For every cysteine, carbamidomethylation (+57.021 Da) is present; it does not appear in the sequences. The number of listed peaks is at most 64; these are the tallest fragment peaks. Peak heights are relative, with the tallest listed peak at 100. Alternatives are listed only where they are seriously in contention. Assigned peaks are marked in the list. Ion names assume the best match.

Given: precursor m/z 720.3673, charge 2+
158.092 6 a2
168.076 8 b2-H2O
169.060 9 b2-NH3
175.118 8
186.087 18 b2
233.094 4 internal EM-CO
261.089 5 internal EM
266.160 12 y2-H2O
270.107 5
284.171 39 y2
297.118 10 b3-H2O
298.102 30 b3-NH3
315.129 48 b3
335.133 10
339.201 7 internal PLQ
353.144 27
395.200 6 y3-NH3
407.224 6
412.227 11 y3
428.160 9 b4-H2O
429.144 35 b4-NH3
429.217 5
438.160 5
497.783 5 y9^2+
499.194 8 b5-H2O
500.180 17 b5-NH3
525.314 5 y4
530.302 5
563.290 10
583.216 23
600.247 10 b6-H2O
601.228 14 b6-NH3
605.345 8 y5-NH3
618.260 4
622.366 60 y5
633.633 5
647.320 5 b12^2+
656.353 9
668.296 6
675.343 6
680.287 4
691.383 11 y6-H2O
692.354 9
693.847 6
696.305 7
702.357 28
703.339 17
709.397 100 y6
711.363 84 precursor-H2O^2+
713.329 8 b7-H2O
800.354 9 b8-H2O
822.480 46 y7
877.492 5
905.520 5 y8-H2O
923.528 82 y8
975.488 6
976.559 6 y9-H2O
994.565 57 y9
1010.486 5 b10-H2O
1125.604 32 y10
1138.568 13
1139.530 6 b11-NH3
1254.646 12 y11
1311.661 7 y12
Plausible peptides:
  QGEMATISPLQHK (confidence 0.99)
Modifications: none
Chemical formula: C61H102N18O20S
Monoisotopic mass: 1438.7238 Da
Precursor error: -2.6 ppm
Matched intensity: 79%
Measured neutral mass: 1438.720 Da

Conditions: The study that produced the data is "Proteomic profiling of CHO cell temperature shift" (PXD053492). The sample under study is from Cricetulus griseus. For digestion, trypsin was used. The fragmentation method was HCD, and the measurements were made on Orbitrap Eclipse.